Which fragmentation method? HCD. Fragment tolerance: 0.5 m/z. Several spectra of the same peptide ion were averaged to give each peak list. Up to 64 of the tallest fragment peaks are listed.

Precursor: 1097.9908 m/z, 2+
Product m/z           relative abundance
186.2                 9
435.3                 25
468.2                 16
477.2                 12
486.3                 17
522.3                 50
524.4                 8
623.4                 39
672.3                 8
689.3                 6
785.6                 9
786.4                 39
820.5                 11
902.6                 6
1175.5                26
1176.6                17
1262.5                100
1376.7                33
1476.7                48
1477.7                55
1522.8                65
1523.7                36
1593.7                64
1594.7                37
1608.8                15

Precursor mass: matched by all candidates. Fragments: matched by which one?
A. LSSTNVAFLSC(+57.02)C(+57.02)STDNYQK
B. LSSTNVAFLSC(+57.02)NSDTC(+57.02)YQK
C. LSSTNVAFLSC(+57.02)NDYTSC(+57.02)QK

C, sequence LSSTNVAFLSC(+57.02)NDYTSC(+57.02)QK. Count the b and y ions that match: 5 for A, 5 for B and 9 for C.

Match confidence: confident, 99%
Annotated peaks: 1262.5 is y10, 1522.8 is y12, 1593.7 is y13, 522.3 is y4, 786.4 is y6, 623.4 is y5, 1594.7 is y13 iso1, 1523.7 is y12 iso1, 1175.5 is y9, 435.3 is y3, 486.3 is b5-NH3, 1176.6 is y9 iso1, 820.5 is b8